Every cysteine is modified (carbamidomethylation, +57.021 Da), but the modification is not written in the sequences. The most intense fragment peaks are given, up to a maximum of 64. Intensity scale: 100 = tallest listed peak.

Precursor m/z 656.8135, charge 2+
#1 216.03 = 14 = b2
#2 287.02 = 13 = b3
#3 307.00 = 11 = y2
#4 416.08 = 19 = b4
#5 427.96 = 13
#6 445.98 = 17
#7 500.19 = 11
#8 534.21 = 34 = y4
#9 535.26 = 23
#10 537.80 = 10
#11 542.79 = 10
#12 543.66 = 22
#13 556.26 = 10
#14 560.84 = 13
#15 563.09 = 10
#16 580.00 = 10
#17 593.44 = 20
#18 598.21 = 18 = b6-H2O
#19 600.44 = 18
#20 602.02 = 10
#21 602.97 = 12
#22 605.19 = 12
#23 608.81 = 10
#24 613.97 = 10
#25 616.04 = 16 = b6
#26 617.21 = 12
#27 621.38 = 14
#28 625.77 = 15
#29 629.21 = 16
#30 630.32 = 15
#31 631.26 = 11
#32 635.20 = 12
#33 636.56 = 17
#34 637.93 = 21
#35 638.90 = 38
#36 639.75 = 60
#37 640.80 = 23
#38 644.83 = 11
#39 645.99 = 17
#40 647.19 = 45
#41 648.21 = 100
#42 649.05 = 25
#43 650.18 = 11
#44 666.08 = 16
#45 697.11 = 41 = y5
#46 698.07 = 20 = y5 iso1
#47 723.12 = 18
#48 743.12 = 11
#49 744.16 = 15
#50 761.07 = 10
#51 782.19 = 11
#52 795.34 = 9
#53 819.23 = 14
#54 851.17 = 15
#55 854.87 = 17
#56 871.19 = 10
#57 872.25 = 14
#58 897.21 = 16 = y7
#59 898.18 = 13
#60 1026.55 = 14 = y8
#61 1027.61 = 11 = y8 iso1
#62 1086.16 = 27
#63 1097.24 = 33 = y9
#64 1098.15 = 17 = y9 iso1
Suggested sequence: SQAESLYNLCK (fair, 75%) or SQAESIYNLCK (speculative, 20%)

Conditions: Cleaved with trypsin. Fragmentation technique: CID. Expect fragment mass errors of up to 0.5 m/z.